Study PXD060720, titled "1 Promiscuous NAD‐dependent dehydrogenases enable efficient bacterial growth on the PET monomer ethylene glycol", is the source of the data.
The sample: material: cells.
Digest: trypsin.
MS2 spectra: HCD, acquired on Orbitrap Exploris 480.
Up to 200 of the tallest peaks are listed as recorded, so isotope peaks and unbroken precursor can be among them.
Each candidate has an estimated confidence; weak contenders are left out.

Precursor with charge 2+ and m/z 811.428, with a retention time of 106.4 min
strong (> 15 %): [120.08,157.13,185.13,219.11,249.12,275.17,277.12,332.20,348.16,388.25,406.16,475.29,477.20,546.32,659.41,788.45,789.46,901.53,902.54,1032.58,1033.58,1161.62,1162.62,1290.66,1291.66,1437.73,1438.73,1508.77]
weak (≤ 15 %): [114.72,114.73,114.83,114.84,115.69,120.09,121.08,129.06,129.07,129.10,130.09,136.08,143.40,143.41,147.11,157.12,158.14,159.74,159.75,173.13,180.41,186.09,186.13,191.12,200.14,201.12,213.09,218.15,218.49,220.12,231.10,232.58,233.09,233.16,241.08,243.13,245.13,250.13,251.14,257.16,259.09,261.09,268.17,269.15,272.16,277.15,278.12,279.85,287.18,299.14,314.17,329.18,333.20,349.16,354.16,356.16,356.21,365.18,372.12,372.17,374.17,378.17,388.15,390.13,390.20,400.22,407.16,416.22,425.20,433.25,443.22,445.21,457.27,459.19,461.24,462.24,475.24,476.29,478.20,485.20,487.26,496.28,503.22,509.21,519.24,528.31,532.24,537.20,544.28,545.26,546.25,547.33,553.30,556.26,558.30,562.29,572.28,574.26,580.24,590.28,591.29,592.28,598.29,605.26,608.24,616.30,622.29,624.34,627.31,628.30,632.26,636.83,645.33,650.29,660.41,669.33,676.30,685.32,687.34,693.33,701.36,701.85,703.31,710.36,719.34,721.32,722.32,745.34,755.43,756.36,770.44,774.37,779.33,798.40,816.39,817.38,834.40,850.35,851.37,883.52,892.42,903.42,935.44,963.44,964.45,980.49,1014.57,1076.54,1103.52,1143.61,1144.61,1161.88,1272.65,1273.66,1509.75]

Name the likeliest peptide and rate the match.
#1 IAFEEMLELASLGAK (prob. 0.99)

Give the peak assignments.
147.11,y1 +K
218.15,y2 +A
275.17,y3 +G
388.25,y4 +L
475.29,y5 +S
546.32,y6 +A
659.41,y7 +L
788.45,y8 +E
901.53,y9 +L
1032.58,y10 +M
1161.62,y11 +E
1290.66,y12 +E
1437.73,y13 +F
1508.77,y14 +A
185.13,b2 +IA
332.20,b3 +F
461.24,b4 +E
590.28,b5 +E
721.32,b6 +M
834.40,b7 +L
963.44,b8 +E
1076.54,b9 +L
129.10,y1-H2O
130.09,y1-NH3
200.14,y2-H2O
201.12,y2-NH3
257.16,y3-H2O
457.27,y5-H2O
528.31,y6-H2O
770.44,y8-H2O
883.52,y9-H2O
1014.57,y10-H2O
1143.61,y11-H2O
1272.65,y12-H2O
636.83,y12-H2O²⁺
710.36,y13-H2O²⁺
703.31,b6-H2O
816.39,b7-H2O
157.13,a2
562.29,a5
693.33,a6
191.12,internal-AF-CO
219.11,internal-AF
231.10,internal-EE-CO
233.09,internal-EM-CO
241.08,internal-EE-H2O
243.13,internal-LE
245.13,internal-ML
249.12,internal-FE-CO
259.09,internal-EE
261.09,internal-EM
277.12,internal-FE
314.17,internal-ELA
329.18,internal-ASLG
348.16,internal-AFE
356.16,internal-EML-H2O
372.12,internal-EEM-H2O
374.17,internal-EML
388.15,internal-FEE-H2O
390.13,internal-EEM
406.16,internal-FEE
477.20,internal-AFEE
487.26,internal-MLEL
503.22,internal-EEML
537.20,internal-FEEM
120.08,F immonium
121.08,F immonium 13C
158.14,a2 13C
186.13,b2 13C
220.12,internal-AF 13C
250.13,internal-FE-CO 13C
278.12,internal-FE 13C
333.20,b3 13C
349.16,internal-AFE 13C
407.16,internal-FEE 13C
462.24,b4 13C
476.29,y5 13C
478.20,internal-AFEE 13C
547.33,y6 13C
591.29,b5 13C
660.41,y7 13C
722.32,b6 13C
789.46,y8 13C
817.38,b7-H2O 13C
902.54,y9 13C
964.45,b8 13C
1033.58,y10 13C
1144.61,y11-H2O 13C
1162.62,y11 13C
1273.66,y12-H2O 13C
1291.66,y12 13C
1438.73,y13 13C

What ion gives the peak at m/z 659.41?
The ion y7 gives the peak at m/z 659.41; it corresponds to the last 7 residues (LASLGAK), charge 1+.